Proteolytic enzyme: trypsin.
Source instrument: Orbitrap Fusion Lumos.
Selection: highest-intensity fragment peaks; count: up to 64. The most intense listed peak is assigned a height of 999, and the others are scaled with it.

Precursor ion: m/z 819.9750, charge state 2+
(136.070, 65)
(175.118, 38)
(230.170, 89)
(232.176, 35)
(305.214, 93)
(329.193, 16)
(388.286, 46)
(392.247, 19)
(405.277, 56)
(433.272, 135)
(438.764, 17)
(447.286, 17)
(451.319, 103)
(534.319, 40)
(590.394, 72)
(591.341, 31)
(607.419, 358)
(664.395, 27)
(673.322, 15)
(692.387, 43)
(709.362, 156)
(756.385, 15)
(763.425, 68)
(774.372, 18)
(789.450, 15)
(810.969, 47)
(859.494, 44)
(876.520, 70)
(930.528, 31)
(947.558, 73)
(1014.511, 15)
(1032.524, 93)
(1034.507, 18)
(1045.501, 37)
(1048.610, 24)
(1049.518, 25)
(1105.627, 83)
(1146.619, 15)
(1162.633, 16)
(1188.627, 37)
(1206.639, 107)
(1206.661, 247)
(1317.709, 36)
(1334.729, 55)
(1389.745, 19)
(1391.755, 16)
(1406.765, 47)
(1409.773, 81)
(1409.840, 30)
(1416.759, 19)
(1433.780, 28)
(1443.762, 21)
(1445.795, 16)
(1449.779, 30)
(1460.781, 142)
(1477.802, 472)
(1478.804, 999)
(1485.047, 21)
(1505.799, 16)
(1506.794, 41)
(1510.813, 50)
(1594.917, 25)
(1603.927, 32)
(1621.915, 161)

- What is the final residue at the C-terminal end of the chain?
  The residue is lysine (K).

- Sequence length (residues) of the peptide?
  10 residues.

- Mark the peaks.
  y_1 451.319 | y_2 607.419 | y_5 876.520 | y_5^2+ 438.764 | y_6 947.558 | y_7 1048.610 | y_8 1105.627 | b_1 433.272 | b_2 534.319 | b_3 591.341 | b_4 692.387 | b_5 763.425 | b_8 1032.524 | b_9 1188.627 | y_2-NH3 590.394 | y_5-NH3 859.494 | y_6-NH3 930.528 | b_8-H2O 1014.511 | a_1 405.277 | a_4 664.395 | parent-H2O^2+ 810.969 | whole tag 305.214

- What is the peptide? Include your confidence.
  (tmtpro)-QTGTAGPDRK(tmtpro) (99%)

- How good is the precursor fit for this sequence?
  The calculated value is m/z 819.9746, and the resulting error is +0.5 ppm.

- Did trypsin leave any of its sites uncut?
  Missed after R9; count 1.

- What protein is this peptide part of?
  Thymocyte nuclear protein 1 (Thyn1, Q91YJ3), residues 8 to 17.

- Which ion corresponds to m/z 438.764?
  The m/z 438.764 peak is y_5^2+, meaning the last 5 residues (GPDRK), charge 2+.